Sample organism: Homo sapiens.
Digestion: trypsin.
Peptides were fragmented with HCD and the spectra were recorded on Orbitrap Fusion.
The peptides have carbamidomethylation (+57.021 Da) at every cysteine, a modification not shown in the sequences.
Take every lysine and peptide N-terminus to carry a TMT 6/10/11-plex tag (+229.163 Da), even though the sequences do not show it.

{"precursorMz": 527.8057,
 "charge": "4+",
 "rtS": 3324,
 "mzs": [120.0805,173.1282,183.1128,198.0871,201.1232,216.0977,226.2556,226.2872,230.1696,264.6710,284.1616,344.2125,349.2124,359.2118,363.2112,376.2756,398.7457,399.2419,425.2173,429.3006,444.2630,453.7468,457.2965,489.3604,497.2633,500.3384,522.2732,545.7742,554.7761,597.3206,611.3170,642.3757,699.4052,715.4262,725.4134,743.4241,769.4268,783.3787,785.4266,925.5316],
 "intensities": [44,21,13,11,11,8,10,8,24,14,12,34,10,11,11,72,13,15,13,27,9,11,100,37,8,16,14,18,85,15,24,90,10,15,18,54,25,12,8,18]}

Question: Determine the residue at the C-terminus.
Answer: K, that is, lysine.

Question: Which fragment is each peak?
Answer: b8²⁺ at 554.7761; y1 at 376.2756; y2 at 489.3604; b5 at 769.4268; b9²⁺ at 611.3170; tag ion at 230.1696; b8-H2O²⁺ at 545.7742; b6²⁺ at 453.7468; b2 at 444.2630; b7²⁺ at 497.2633

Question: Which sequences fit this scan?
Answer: {"DVPIDHSDLVADLLK": "99%"}

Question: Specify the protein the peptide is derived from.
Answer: CLIP-associating protein 1 (CLASP1, Q7Z460), residues 1295 to 1309.

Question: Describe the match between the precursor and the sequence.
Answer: The m/z should be 527.8055 in theory, so the error is +0.3 ppm.

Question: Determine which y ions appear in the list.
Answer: y1 and y2.